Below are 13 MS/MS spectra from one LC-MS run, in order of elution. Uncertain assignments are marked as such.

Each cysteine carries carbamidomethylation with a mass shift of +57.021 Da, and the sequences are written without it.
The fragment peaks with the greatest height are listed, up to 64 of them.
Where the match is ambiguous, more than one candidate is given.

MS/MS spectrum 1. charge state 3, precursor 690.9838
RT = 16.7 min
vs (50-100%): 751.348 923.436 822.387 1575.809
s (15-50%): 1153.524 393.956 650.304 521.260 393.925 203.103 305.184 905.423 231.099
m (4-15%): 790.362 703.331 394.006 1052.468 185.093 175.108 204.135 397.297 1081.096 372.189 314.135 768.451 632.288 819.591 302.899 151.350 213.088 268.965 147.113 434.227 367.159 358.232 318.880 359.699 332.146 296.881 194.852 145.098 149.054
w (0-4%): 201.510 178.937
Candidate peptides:
1. TTEKNESQTETATESETGK: 0.99
Share of listed intensity explained: 70%
Peaks accounted for: {"y1": 147.11, "y2": 204.14, "y3": 305.18, "y4": 434.23, "y5": 521.26, "y6": 650.30, "y7": 751.35, "y8": 822.39, "y9": 923.44, "y10": 1052.47, "y11": 1153.52, "b2": 203.10, "b3": 332.15, "b6": 703.33, "b7": 790.36, "y6-H2O": 632.29, "y9-H2O": 905.42, "b2-H2O": 185.09, "b3-H2O": 314.14, "a2": 175.11, "TE-H2O internal": 213.09, "TE internal": 231.10, "EKN internal": 372.19}

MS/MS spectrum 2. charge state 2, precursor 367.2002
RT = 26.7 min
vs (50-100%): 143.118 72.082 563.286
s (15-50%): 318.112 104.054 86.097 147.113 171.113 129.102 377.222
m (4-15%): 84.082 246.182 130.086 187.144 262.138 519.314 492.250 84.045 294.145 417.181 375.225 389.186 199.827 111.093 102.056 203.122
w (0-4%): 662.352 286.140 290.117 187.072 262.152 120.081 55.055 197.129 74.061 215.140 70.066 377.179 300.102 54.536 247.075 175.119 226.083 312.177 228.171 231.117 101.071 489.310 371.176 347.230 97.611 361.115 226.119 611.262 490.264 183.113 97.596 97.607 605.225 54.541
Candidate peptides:
1. AVADMVK: 0.99
Share of listed intensity explained: 75%; Protein: Electron transport complex, RnfABCDGE type, G subunit (rnfG, A0A0B7GRV7)
Peaks accounted for: {"y1": 147.11, "y2": 246.18, "y3": 377.22, "y4": 492.25, "y5": 563.29, "y6": 662.35, "b2": 171.11, "y1-H2O": 129.10, "y1-NH3": 130.09, "y2-H2O": 228.17, "a2": 143.12, "AD internal": 187.07, "MV-CO internal": 203.12, "MV internal": 231.12, "DM internal": 247.08, "VAD internal": 286.14, "ADM internal": 318.11, "VADM internal": 417.18, "immonium V": 72.08, "immonium K-NH3": 84.08, "immonium M": 104.05}

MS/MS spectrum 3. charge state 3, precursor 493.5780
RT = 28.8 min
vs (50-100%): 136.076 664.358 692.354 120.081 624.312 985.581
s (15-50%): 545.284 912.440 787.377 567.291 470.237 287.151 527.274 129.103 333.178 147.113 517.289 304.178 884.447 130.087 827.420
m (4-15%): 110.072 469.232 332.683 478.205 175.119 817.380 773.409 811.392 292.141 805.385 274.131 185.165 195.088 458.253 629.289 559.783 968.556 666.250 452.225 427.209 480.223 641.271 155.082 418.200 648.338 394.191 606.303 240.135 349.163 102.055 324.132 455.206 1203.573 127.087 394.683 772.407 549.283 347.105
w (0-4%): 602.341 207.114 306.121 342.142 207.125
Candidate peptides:
1. FRPGSFYGPHGEK: 0.99
Share of listed intensity explained: 76%
Peaks accounted for: {"y1": 147.11, "y3": 333.18, "y4": 470.24, "y5": 567.29, "y6": 624.31, "y7": 787.38, "y7^2": 394.19, "b2": 304.18, "b4": 458.25, "b5": 545.28, "b6": 692.35, "b8": 912.44, "b11": 1203.57, "y1-H2O": 129.10, "y1-NH3": 130.09, "y4-H2O": 452.23, "y5-H2O": 549.28, "y6-H2O": 606.30, "b2-NH3": 287.15, "b5-H2O": 527.27, "a5": 517.29, "a6": 664.36, "a8": 884.45, "PG-CO internal": 127.09, "PG internal": 155.08, "HG internal": 195.09, "GPH internal": 292.14, "HGE-H2O internal": 306.12, "HGE internal": 324.13, "GPHG internal": 349.16, "YGPH internal": 455.21, "immonium E": 102.06, "immonium H": 110.07, "immonium F": 120.08, "immonium Y": 136.08}

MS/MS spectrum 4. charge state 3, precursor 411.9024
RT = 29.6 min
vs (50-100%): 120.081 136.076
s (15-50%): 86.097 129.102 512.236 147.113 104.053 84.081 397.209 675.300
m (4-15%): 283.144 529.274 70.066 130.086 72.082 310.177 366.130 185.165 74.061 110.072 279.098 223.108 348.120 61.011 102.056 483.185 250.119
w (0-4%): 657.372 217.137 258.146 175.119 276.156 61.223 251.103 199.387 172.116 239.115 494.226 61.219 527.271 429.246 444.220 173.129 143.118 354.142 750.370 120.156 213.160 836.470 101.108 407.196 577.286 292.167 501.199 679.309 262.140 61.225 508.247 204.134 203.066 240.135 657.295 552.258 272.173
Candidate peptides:
1. KYLLTPNAEGK: 0.30
Peaks accounted for: {"y1": 147.11, "y1^2": 74.06, "y2": 204.13, "b2": 292.17, "y1-H2O": 129.10, "y1-NH3": 130.09, "a1": 101.11, "immonium P": 70.07, "immonium K-NH3": 84.08, "immonium L/I": 86.10, "immonium E": 102.06, "immonium Y": 136.08}
Likely co-fragmented peptide: MDTHEITMEK (3+, m/z 412.19): y2 276.16, b3 348.12, y3 407.20, y4 508.25, y6 750.37

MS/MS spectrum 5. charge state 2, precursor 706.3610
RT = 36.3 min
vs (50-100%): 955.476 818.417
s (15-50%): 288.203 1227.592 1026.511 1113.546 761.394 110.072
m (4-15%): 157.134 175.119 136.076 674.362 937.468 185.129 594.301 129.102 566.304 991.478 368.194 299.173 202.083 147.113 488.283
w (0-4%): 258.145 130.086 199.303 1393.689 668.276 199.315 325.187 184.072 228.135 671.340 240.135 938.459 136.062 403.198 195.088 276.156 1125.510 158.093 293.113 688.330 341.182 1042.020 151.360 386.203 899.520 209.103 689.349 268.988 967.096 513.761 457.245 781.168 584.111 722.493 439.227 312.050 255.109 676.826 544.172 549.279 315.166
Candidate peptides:
1. ALNSAHGSWAELR: 0.99
Share of listed intensity explained: 83%; Protein: DUF3160 domain-containing protein (TPHV1_20010, A0A0B7GSM1)
Peaks accounted for: {"y1": 175.12, "y2": 288.20, "y4": 488.28, "y5": 674.36, "y6": 761.39, "y7": 818.42, "y8": 955.48, "y9": 1026.51, "y9^2": 513.76, "y10": 1113.55, "y11": 1227.59, "b2": 185.13, "b3": 299.17, "b4": 386.20, "b5": 457.25, "b6": 594.30, "y1-NH3": 158.09, "y8-H2O": 937.47, "y8-NH3": 938.46, "b4-H2O": 368.19, "b5-H2O": 439.23, "a2": 157.13, "a6": 566.30, "NS-H2O internal": 184.07, "HG internal": 195.09, "NS internal": 202.08, "AH internal": 209.10, "LN internal": 228.14, "LNS internal": 315.17, "immonium H": 110.07}

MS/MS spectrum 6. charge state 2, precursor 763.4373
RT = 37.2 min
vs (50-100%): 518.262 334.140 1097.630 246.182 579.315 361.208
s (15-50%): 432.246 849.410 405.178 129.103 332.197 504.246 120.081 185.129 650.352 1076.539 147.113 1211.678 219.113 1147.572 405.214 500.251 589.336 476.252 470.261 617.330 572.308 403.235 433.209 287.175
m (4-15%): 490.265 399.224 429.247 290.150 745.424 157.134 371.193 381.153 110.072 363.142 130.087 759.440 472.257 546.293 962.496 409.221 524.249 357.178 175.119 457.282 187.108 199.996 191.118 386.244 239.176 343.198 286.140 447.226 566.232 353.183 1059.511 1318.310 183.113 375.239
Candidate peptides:
1. SVKNPQLVEVVASR: 0.90
Share of listed intensity explained: 11%; Protein: ABC transporter substrate-binding protein (FUT82_09415, A0A0B7GXI0)
Peaks accounted for: {"y1": 175.12, "y7": 759.44, "y10": 1097.63, "y11": 1211.68, "b2": 187.11, "b4": 429.25}
Likely co-fragmented peptide: ENHANIPLDDYAR (2+, m/z 764.36): b3 381.15, y3 409.22, y4 524.25, b5 566.23, y7 849.41, y8 962.50, y9 1076.54, y10 1147.57

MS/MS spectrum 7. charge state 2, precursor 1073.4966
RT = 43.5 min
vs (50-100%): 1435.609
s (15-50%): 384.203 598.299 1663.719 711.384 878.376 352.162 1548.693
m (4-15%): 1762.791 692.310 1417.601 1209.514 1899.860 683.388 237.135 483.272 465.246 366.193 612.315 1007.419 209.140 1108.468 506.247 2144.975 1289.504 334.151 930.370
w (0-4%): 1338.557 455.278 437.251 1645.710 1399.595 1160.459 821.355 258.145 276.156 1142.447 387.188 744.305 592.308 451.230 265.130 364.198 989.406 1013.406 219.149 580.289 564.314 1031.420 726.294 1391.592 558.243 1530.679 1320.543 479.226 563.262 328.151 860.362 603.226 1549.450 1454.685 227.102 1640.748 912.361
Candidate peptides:
1. FVHVDIPETTEGEGETEEK: 0.99
Share of listed intensity explained: 88%; Protein: Large ribosomal subunit protein bL25 (rplY, A0A0B7GS07)
Peaks accounted for: {"y2": 276.16, "y4": 506.25, "y6": 692.31, "y7": 821.36, "y8": 878.38, "y9": 1007.42, "y10": 1108.47, "y11": 1209.51, "y12": 1338.56, "y13": 1435.61, "y14": 1548.69, "y15": 1663.72, "y16": 1762.79, "y17": 1899.86, "b3": 384.20, "b4": 483.27, "b5": 598.30, "b6": 711.38, "b13": 1454.69, "b15": 1640.75, "y2-H2O": 258.15, "y3-H2O": 387.19, "y8-H2O": 860.36, "y9-H2O": 989.41, "y12-H2O": 1320.54, "y13-H2O": 1417.60, "y14-H2O": 1530.68, "y15-H2O": 1645.71, "b3-H2O": 366.19, "b5-H2O": 580.29, "a2": 219.15, "a4": 455.28, "a6": 683.39, "VH-CO internal": 209.14, "PE internal": 227.10, "VH internal": 237.14, "PET internal": 328.15, "HVD internal": 352.16, "VHVD internal": 451.23, "HVDI internal": 465.25, "PETTE internal": 558.24}

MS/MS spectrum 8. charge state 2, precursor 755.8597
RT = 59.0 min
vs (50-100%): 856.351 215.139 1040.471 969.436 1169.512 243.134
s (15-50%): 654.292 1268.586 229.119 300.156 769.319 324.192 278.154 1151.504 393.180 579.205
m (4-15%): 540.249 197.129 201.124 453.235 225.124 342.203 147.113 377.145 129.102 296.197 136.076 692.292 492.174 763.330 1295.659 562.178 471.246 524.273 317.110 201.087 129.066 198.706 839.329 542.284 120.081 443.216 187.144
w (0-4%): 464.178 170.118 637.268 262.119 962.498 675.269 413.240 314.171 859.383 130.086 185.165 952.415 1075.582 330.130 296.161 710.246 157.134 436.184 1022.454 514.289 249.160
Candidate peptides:
1. EIVEALSDNFDMK: 0.99
Share of listed intensity explained: 87%; Protein: NYN domain-containing protein (FUT82_03675, A0A0B7GZI4)
Peaks accounted for: {"y1": 147.11, "y2": 278.15, "y3": 393.18, "y4": 540.25, "y5": 654.29, "y6": 769.32, "y7": 856.35, "y8": 969.44, "y9": 1040.47, "y10": 1169.51, "y11": 1268.59, "b2": 243.13, "b3": 342.20, "b4": 471.25, "b5": 542.28, "y1-H2O": 129.10, "y1-NH3": 130.09, "y5-NH3": 637.27, "y7-NH3": 839.33, "y8-NH3": 952.42, "y9-H2O": 1022.45, "y10-H2O": 1151.50, "b2-H2O": 225.12, "b3-H2O": 324.19, "b4-H2O": 453.24, "b5-H2O": 524.27, "a2": 215.14, "a5": 514.29, "EA internal": 201.09, "LS internal": 201.12, "VE internal": 229.12, "NF internal": 262.12, "EAL-H2O internal": 296.16, "VEA internal": 300.16, "EAL internal": 314.17, "SDN internal": 317.11, "DNF internal": 377.15, "IVEA internal": 413.24, "SDNF internal": 464.18, "DNFD internal": 492.17, "immonium F": 120.08}

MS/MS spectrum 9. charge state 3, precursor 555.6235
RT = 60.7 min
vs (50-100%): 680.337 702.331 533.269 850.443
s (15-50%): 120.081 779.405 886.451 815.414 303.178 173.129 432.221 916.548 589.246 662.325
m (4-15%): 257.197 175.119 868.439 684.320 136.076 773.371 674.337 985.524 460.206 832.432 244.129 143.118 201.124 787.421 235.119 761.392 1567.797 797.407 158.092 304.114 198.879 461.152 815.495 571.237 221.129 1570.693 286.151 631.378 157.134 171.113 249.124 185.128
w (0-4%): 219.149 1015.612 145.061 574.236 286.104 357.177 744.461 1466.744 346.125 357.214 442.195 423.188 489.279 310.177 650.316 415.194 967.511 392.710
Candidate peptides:
1. KDTDELIAVFTEGAR: 0.99
Share of listed intensity explained: 80%
Peaks accounted for: {"y1": 175.12, "y3": 303.18, "y4": 432.22, "y5": 533.27, "y6": 680.34, "y7": 779.41, "y8": 850.44, "b2": 244.13, "b4": 460.21, "b5": 589.25, "b6": 702.33, "b7": 815.41, "b8": 886.45, "b9": 985.52, "y1-NH3": 158.09, "y3-NH3": 286.15, "y4-NH3": 415.19, "y6-H2O": 662.33, "y7-H2O": 761.39, "y8-H2O": 832.43, "b4-H2O": 442.20, "b5-H2O": 571.24, "b6-H2O": 684.32, "b7-H2O": 797.41, "b8-H2O": 868.44, "b9-H2O": 967.51, "a6": 674.34, "a7": 787.42, "AV-CO internal": 143.12, "IA-CO internal": 157.13, "AV internal": 171.11, "IA internal": 185.13, "FT-CO internal": 221.13, "FT internal": 249.12, "TDE internal": 346.13, "DTDE internal": 461.15, "immonium F": 120.08}

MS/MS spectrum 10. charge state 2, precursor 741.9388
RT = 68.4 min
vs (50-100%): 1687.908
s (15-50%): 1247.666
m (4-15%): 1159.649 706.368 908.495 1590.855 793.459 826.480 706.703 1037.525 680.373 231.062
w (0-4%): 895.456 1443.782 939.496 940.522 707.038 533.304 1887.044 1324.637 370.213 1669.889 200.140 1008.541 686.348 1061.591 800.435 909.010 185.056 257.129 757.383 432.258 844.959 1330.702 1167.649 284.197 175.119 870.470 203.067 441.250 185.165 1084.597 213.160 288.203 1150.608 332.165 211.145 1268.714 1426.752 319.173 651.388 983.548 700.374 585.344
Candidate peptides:
1. IPIPPFTLVGATTR: 0.60
Peaks accounted for: {"y1": 175.12, "y11": 1159.65, "b2": 211.15}

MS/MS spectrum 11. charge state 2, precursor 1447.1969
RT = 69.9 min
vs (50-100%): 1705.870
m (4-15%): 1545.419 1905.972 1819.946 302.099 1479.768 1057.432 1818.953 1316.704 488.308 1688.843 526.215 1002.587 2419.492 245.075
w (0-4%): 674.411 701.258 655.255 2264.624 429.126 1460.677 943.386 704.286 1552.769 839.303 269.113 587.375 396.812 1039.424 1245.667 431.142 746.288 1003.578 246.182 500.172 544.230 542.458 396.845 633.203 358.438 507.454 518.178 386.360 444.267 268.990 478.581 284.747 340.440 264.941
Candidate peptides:
1. ELGEDESDLSLPEYAQDNTLSVEIVK: 0.90
Share of listed intensity explained: 71%
Peaks accounted for: {"y2": 246.18, "y4": 488.31, "y5": 587.38, "y6": 674.41, "y9": 1002.59, "y11": 1245.67, "y12": 1316.70, "y13": 1479.77, "y15": 1705.87, "y16": 1818.95, "y17": 1905.97, "b5": 544.23, "y15-NH3": 1688.84, "b5-H2O": 526.22, "b6-H2O": 655.26, "b10-H2O": 1057.43, "ED internal": 245.08, "GED internal": 302.10, "GEDE internal": 431.14, "PEYAQD internal": 704.29, "y16 13C": 1819.95}

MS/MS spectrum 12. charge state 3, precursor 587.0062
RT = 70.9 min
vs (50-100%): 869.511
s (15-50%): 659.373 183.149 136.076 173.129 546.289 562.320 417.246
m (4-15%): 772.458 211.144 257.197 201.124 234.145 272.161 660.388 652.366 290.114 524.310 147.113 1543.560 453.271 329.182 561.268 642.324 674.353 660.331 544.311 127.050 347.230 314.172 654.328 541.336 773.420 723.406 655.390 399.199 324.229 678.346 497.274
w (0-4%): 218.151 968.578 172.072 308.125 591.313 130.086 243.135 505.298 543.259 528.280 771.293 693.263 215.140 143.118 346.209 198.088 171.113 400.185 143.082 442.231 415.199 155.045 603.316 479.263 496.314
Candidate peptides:
1. TVAVGSYLVPILEAQAK: 0.99
Share of listed intensity explained: 74%
Peaks accounted for: {"y1": 147.11, "y2": 218.15, "y3": 346.21, "y4": 417.25, "y5": 546.29, "y6": 659.37, "y7": 772.46, "y8": 869.51, "y9": 968.58, "y10^2": 541.34, "b2": 201.12, "b3": 272.16, "b7": 678.35, "y1-NH3": 130.09, "y3-NH3": 329.18, "y5-H2O": 528.28, "b6-H2O": 497.27, "b7-H2O": 660.33, "b8-H2O": 773.42, "a2": 173.13, "VA-CO internal": 143.12, "VA internal": 171.11, "PI-CO internal": 183.15, "PI internal": 211.14, "LE-CO internal": 215.14, "LE internal": 243.14, "GSY-H2O internal": 290.11, "GSY internal": 308.13, "LEA internal": 314.17, "PIL internal": 324.23, "EAQA internal": 400.19, "LEAQ internal": 442.23, "PILE internal": 453.27, "PILEA internal": 524.31, "PILEAQ internal": 652.37, "immonium Y": 136.08}

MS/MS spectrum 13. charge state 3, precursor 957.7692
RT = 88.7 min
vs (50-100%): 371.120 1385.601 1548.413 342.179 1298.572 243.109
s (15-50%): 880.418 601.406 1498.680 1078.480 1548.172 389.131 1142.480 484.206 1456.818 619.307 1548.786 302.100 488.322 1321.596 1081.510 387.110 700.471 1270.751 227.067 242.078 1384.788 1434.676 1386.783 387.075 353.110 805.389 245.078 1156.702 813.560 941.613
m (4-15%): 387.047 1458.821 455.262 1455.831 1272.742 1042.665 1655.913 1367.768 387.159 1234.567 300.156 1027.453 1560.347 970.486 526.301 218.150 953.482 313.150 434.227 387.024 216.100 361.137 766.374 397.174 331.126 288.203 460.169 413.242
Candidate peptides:
1. (+42.01)-SDGSISQDEIDALLSGVDM(+15.99)GGFGGASEAK: 0.90
Share of listed intensity explained: 46%; Protein: Flagellar motor switch protein FliN (fliN, A0A0B7H0B5)
Peaks accounted for: {"y2": 218.15, "y4": 434.23, "y7": 619.31, "y8": 766.37, "y10": 880.42, "y11": 1027.45, "y12": 1142.48, "y14": 1298.57, "y15": 1385.60, "y16": 1498.68, "b2": 245.08, "b3": 302.10, "b4": 389.13, "y9-H2O": 805.39, "y12-CH4SO": 1078.48, "y14-CH4SO": 1234.57, "y15-CH4SO": 1321.60, "b2-H2O": 227.07, "b4-H2O": 371.12, "b5-H2O": 484.21, "a4": 361.14, "GAS internal": 216.10, "IDA internal": 300.16, "SQD internal": 331.13, "IDAL internal": 413.24, "SQDE internal": 460.17}
Likely co-fragmented peptide: NQVLAQSGTAMLAQANNNTQLVLSLLR (3+, m/z 956.85): b2 243.11, y2 288.20, b3 342.18, b4 455.26, y4 488.32, b5 526.30, y5 601.41, y6 700.47, y7 813.56, y8 941.61, y9 1042.67, y10 1156.70, y11 1270.75, y12 1384.79, y13 1455.83

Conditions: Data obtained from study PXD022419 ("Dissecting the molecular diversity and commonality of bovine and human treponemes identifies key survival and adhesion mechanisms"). Sample conditions: organism: Treponema phagedenis; material: cell pellet. Enzymatic digestion was performed using trypsin. The peptides were measured on Q Exactive.